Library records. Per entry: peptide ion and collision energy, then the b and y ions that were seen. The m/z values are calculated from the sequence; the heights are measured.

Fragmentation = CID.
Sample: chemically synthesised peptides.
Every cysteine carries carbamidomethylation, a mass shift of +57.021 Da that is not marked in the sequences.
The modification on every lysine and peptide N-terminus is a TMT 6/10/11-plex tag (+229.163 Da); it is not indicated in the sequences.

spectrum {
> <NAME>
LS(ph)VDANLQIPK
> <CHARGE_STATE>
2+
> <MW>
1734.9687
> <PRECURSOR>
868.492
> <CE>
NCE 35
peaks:
343.2543: 0.050 <b1>
376.2757: 0.110 <y1>
473.3285: 1.000 <y2>
510.2526: 0.030 <b2>
586.4125: 0.150 <y3>
609.3210: 0.030 <b3>
697.3681: 0.080 <y10^2+>
714.4711: 0.080 <y4>
724.3480: 0.190 <b4>
795.3851: 0.070 <b5>
827.5552: 0.120 <y5>
909.4280: 0.070 <b6>
941.5981: 0.080 <y6>
1012.6353: 0.330 <y7>
1022.5121: 0.060 <b7>
1127.6622: 0.160 <y8>
1150.5707: 0.140 <b8>
1226.7306: 0.100 <y9>
1263.6548: 0.450 <b9>
1360.7075: 0.020 <b10>
1393.7290: 0.020 <y10>
}

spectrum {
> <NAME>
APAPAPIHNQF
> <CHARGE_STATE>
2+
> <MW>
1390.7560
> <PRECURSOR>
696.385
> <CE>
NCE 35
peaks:
301.2073: 0.240 <b1>
398.2601: 0.030 <b2>
408.1878: 0.070 <y3>
462.2403: 0.050 <y8^2+>
469.2972: 0.260 <b3>
492.7950: 0.460 <b8^2+>
545.2466: 0.420 <y4>
546.2853: 0.070 <y10^2+>
549.8165: 0.920 <b9^2+>
566.3500: 0.020 <b4>
613.8458: 1.000 <b10^2+>
637.3871: 0.830 <b5>
658.3307: 0.020 <y5>
734.4398: 0.030 <b6>
755.3835: 0.470 <y6>
826.4206: 0.010 <y7>
847.5239: 1.000 <b7>
923.4734: 0.220 <y8>
984.5828: 0.380 <b8>
1091.5632: 0.340 <y10>
1098.6257: 0.050 <b9>
}

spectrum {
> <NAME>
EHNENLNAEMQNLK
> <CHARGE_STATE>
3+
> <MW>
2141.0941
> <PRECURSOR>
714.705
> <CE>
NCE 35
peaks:
248.6395: 0.030 <b2^2+>
305.6609: 0.010 <b3^2+>
359.2128: 0.020 <b1>
366.2343: 0.020 <y4^2+>
370.1823: 0.030 <b4^2+>
376.2757: 0.660 <y1>
427.2037: 0.080 <b5^2+>
431.7545: 0.050 <y5^2+>
483.7458: 0.170 <b6^2+>
489.3598: 0.350 <y2>
496.2717: 0.040 <b2>
531.7944: 0.090 <y7^2+>
540.7672: 0.330 <b7^2+>
576.2858: 0.340 <b8^2+>
588.8159: 0.040 <y8^2+>
603.4027: 0.470 <y3>
610.3146: 0.020 <b3>
640.8071: 0.970 <b9^2+>
645.3579: 0.040 <y9^2+>
702.3793: 0.020 <y10^2+>
706.3273: 0.420 <b10^2+>
731.4613: 0.300 <y4>
739.3572: 0.040 <b4>
770.3566: 0.370 <b11^2+>
827.3781: 0.660 <b12^2+>
853.4001: 0.050 <b5>
862.5018: 0.300 <y5>
883.9201: 1.000 <b13^2+>
892.4515: 0.030 <y13^2+>
966.4843: 0.100 <b6>
991.5444: 0.160 <y6>
1062.5815: 0.040 <y7>
1080.5271: 0.050 <b7>
1151.5642: 0.050 <b8>
1176.6244: 0.040 <y8>
1280.6068: 0.070 <b9>
1411.6473: 0.020 <b10>
}

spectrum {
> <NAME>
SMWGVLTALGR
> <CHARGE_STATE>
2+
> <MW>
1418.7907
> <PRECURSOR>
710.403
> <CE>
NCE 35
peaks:
232.1404: 0.040 <y2>
259.1583: 0.010 <y5^2+>
317.2022: 0.410 <b1>
345.2245: 0.050 <y3>
416.2616: 0.100 <y4>
448.2427: 0.570 <b2>
517.3093: 0.190 <y5>
630.3933: 0.330 <y6>
634.3220: 0.440 <b3>
691.3435: 0.600 <b4>
729.4617: 0.140 <y7>
786.4832: 0.980 <y8>
790.4119: 1.000 <b5>
903.4960: 0.550 <b6>
972.5625: 0.880 <y9>
1004.5436: 0.280 <b7>
1075.5808: 0.270 <b8>
1103.6030: 0.500 <y10>
1188.6648: 0.190 <b9>
1245.6863: 0.210 <b10>
}

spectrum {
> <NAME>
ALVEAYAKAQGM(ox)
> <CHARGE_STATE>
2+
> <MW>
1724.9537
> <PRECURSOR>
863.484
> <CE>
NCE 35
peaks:
301.2073: 0.118 <b1>
414.2914: 0.177 <b2>
513.3598: 0.177 <b3>
642.4024: 0.294 <b4>
652.9026: 0.471 <b8^2+>
688.4211: 0.353 <b9^2+>
713.4395: 0.235 <b5>
752.4504: 1.000 <b10^2+>
779.4283: 0.118 <y5>
780.9611: 0.353 <b11^2+>
850.4654: 0.059 <y6>
876.5028: 0.118 <b6>
947.5400: 0.177 <b7>
1013.5287: 0.118 <y7>
1084.5658: 0.118 <y8>
1213.6084: 0.118 <y9>
1304.7979: 0.059 <b8>
}

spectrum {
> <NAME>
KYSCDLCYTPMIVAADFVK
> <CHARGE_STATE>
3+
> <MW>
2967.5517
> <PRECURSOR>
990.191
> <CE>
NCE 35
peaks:
376.2757: 0.140 <y1>
475.3441: 0.100 <y2>
489.7947: 0.020 <y7^2+>
556.7942: 0.260 <b5^2+>
587.4281: 0.020 <b1>
613.3362: 0.060 <b6^2+>
622.4125: 0.220 <y3>
660.3834: 0.070 <y10^2+>
693.3515: 0.230 <b7^2+>
710.9072: 0.030 <y11^2+>
737.4395: 0.210 <y4>
750.4915: 0.020 <b2>
774.8832: 0.310 <b8^2+>
808.4766: 0.270 <y5>
825.4070: 1.000 <b9^2+>
837.5234: 0.010 <b3>
872.4542: 0.010 <y13^2+>
873.9334: 0.040 <b10^2+>
879.5137: 0.400 <y6>
928.9962: 0.020 <y14^2+>
939.4537: 0.490 <b11^2+>
978.5822: 0.190 <y7>
995.9957: 0.120 <b12^2+>
997.5541: 0.030 <b4>
1045.5299: 0.390 <b13^2+>
1081.0485: 0.310 <b14^2+>
1091.6663: 0.090 <y8>
1112.5811: 0.060 <b5>
1116.5670: 0.150 <b15^2+>
1174.0804: 0.270 <b16^2+>
1191.5728: 0.010 <y18^2+>
1222.7067: 0.030 <y9>
1225.6652: 0.040 <b6>
1247.6146: 0.120 <b17^2+>
1297.1489: 0.150 <b18^2+>
1319.7595: 0.460 <y10>
1385.6958: 0.030 <b7>
1420.8071: 0.070 <y11>
1548.7590: 0.050 <b8>
1583.8705: 0.020 <y12>
1649.8068: 0.130 <b9>
1856.9852: 0.010 <y14>
}

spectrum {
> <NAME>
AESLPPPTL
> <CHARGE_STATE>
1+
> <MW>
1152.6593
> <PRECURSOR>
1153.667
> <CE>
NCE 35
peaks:
427.2551: 0.100 <y4>
430.2499: 0.130 <b2>
517.2819: 0.270 <b3>
524.3079: 0.510 <y5>
630.3660: 1.000 <b4>
637.3920: 0.010 <y6>
727.4188: 0.150 <b5>
824.4716: 0.020 <b6>
1022.5720: 0.080 <b8>
}